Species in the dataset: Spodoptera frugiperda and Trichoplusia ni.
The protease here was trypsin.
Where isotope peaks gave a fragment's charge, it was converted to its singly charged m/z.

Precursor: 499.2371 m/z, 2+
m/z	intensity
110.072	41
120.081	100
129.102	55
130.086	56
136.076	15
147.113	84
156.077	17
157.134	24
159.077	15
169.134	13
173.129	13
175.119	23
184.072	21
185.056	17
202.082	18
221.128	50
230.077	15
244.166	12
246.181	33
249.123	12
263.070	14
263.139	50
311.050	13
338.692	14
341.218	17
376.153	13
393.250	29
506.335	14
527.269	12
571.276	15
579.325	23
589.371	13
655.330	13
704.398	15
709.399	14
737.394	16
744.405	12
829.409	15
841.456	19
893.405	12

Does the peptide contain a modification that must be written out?
Affirmative: oxidation on M4.

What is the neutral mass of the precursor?
996.460 Da, where the mass equals 2 times (m/z − 1.00728).

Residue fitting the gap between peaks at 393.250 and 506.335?
It works out to 113.085, which fits leucine or isoleucine (L/I) (residue mass 113.084).

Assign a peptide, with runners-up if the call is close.
NDDM(ox)LFVK - 99%

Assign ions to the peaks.
  147.113 y1
  246.181 y2
  393.250 y3
  506.335 y4
  230.077 b2
  129.102 y1-H2O
  130.086 y1-NH3
  589.371 y5-CH4SO
  704.398 y6-CH4SO
  202.082 a2
  376.153 internal DM(ox)L
  120.081 imm(F)

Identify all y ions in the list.
y1, y2, y3 and y4.

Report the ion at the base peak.
That peak, m/z 120.081, is imm(F): the immonium ion of phenylalanine.

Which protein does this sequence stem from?
PIH1 domain-containing protein 1 (SFRICE_004236, A0A2H1VKG8, Spodoptera frugiperda), residues 290 to 297; it is shared, with other genes numbering 1.